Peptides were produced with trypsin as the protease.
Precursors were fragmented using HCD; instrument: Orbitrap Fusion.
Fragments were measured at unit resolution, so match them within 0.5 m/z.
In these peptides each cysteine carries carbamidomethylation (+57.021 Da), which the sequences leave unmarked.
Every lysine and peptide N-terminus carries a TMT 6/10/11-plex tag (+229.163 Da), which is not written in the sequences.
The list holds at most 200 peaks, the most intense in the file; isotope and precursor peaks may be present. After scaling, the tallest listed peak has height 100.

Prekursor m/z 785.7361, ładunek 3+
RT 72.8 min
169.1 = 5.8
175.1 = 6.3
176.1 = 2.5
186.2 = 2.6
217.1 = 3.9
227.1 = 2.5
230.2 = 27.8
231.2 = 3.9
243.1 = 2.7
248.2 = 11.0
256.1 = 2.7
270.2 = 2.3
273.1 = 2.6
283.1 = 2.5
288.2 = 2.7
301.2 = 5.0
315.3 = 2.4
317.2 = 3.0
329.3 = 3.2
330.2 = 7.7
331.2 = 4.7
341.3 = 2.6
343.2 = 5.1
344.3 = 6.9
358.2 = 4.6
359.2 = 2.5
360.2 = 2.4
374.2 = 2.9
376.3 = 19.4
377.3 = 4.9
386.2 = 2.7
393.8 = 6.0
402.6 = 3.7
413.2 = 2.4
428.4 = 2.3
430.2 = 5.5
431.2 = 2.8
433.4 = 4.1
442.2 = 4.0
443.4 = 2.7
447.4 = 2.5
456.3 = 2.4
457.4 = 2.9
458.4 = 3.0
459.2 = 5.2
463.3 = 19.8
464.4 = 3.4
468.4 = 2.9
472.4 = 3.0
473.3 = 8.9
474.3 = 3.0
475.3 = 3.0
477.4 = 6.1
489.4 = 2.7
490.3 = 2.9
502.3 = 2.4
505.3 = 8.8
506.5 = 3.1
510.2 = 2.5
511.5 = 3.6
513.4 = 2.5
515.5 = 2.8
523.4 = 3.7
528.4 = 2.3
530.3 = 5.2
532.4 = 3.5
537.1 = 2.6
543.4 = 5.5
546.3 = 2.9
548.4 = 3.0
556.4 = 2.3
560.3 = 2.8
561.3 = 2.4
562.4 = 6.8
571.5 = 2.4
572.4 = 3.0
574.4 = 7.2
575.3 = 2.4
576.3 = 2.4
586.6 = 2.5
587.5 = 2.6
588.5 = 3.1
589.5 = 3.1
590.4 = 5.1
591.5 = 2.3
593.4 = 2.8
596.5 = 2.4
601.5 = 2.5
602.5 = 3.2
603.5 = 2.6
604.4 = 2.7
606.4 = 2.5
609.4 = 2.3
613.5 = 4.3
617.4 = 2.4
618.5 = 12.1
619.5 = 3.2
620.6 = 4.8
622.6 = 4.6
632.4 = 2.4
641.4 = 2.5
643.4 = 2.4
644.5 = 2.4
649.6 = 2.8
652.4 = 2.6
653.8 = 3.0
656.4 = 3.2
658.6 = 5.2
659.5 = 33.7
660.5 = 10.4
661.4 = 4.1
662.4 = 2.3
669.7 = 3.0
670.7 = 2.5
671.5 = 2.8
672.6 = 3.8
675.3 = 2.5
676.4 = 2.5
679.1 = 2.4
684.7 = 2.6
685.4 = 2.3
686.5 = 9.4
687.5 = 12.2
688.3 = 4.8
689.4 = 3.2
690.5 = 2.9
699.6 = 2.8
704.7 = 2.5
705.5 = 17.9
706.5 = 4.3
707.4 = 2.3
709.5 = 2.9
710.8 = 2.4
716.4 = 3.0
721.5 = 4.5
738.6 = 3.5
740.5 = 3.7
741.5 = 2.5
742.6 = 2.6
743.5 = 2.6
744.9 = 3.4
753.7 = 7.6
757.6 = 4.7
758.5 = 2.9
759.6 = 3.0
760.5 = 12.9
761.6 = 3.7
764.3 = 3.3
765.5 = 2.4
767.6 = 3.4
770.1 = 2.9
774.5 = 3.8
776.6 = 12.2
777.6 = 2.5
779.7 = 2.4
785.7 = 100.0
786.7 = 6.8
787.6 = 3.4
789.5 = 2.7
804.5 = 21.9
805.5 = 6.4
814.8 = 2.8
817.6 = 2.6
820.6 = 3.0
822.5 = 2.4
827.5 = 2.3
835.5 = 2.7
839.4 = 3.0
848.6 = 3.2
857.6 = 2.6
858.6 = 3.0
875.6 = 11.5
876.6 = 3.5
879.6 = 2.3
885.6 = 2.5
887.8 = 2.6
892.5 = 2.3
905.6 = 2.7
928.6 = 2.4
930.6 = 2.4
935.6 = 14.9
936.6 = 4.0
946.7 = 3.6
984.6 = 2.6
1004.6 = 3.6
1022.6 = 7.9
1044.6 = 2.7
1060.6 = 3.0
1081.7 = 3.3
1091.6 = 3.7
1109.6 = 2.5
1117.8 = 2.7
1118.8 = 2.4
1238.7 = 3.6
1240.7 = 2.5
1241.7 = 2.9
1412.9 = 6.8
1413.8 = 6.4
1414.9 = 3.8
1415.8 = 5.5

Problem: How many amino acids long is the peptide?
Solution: Residue count: 19.

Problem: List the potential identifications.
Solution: GSMISVMSSEGNADTPVSK
ID confidence: 0.99

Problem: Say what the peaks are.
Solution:
m/z 376.3: y1
m/z 377.3: y1 isotope
m/z 463.3: y2
m/z 464.4: y2 isotope
m/z 477.4: a3
m/z 505.3: b3
m/z 506.5: b3 isotope
m/z 562.4: y3
m/z 618.5: b4
m/z 619.5: b4 isotope
m/z 659.5: y4
m/z 660.5: y4 isotope
m/z 687.5: b5-18
m/z 688.3: b5-18 isotope
m/z 705.5: b5 or b12^2+
m/z 742.6: y5-18
m/z 760.5: y5
m/z 761.6: y5 isotope
m/z 776.6: y13^2+
m/z 804.5: b6
m/z 805.5: b6 isotope
m/z 857.6: y6-18
m/z 858.6: y6-17
m/z 875.6: y6
m/z 876.6: y6 isotope
m/z 928.6: y7-18
m/z 935.6: b7
m/z 936.6: b7 isotope
m/z 946.7: y7
m/z 1004.6: b8-18
m/z 1022.6: b8
m/z 1060.6: y8
m/z 1091.6: b9-18
m/z 1109.6: b9
m/z 1238.7: b10

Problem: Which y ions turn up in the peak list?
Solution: y1, y2, y3, y4, y5, y6, y7, y8 and y13.

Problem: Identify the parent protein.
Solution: Neurofibromin (NF1, P21359), residues 875 to 893.

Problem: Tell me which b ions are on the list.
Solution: b3, b4, b6, b7, b8, b9 and b10.

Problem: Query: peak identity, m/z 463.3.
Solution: It is y2 at m/z 463.3: the last 2 residues (SK), charge 1+.